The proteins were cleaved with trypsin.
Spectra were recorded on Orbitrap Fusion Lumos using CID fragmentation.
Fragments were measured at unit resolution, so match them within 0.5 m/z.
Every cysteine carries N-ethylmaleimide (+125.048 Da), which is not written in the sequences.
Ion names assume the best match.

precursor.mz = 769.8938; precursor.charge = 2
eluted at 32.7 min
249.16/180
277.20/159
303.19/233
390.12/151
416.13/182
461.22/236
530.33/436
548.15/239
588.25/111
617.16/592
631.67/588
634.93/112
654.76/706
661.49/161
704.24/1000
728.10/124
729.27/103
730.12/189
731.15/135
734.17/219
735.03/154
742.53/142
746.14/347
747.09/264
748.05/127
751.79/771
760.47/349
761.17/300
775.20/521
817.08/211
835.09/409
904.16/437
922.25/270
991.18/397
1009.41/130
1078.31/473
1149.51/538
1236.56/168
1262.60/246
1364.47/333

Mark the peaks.
y2 303.19, y3 416.13, y4 530.33, y5 617.16, y6 704.24, y7 775.20, y8 904.16, y9 991.18, y10 1078.31, y11 1149.51, y12 1262.60, y12²⁺ 631.67, b2 277.20, b3 390.12, b4 461.22, b5 548.15, b6 634.93, b8 835.09, b9 922.25, b10 1009.41, b12 1236.56, b13 1364.47, b7-H2O 746.14, b8-H2O 817.08, a2 249.16, parent-H2O²⁺ 760.47

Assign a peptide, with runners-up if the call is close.
YIIASSEASSNLQR
Estimated confidence: 99%
Other contenders: none in contention

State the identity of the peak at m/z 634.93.
Peak m/z 634.93 -> b6: the first 6 residues (YIIASS), charge 1+.

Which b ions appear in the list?
b2, b3, b4, b5, b6, b8, b9, b10, b12 and b13.

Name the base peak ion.
Identity of m/z 704.24: y6 - the last 6 residues (SSNLQR), charge 1+.